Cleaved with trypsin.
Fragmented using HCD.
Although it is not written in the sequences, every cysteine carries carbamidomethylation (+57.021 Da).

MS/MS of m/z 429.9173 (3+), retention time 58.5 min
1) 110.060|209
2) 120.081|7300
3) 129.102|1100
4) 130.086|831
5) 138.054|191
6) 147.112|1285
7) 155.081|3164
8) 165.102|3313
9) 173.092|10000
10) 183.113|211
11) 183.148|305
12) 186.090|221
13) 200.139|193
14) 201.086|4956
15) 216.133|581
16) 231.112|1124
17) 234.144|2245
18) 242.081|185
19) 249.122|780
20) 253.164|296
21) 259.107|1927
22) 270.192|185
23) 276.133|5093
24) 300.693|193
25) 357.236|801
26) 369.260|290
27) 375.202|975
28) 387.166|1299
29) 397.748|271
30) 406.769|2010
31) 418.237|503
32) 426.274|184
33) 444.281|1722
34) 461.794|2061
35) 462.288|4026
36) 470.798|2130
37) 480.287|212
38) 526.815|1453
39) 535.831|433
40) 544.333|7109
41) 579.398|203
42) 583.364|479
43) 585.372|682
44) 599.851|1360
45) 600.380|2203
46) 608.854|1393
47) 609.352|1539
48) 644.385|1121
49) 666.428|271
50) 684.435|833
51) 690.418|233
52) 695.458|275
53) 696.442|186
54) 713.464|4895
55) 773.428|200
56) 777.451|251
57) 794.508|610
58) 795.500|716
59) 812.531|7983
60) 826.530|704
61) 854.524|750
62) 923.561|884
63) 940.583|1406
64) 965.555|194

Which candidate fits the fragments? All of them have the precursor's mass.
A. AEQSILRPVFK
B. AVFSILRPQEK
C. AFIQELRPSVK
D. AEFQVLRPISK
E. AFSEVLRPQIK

Candidate D, AEFQVLRPISK.

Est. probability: 99%
Matched peaks:
- y1, 147.11
- y2, 234.14
- y4, 444.28
- y5, 600.38
- y5++, 300.69
- y6, 713.46
- y6++, 357.24
- y7, 812.53
- y7++, 406.77
- y8, 940.58
- y8++, 470.80
- y9++, 544.33
- y10++, 608.85
- b2, 201.09
- y1-H2O, 129.10
- y1-NH3, 130.09
- y2-H2O, 216.13
- y6-H2O, 695.46
- y6-NH3, 696.44
- y7-NH3, 795.50
- y8-NH3, 923.56
- y8-H2O++, 461.79
- y8-NH3++, 462.29
- y10-H2O++, 599.85
- a2, 173.09
- internal LR, 270.19
- internal FQ, 276.13
- internal VLR, 369.26
- internal FQV, 375.20
- F immonium, 120.08
- y10++ M+1, 609.35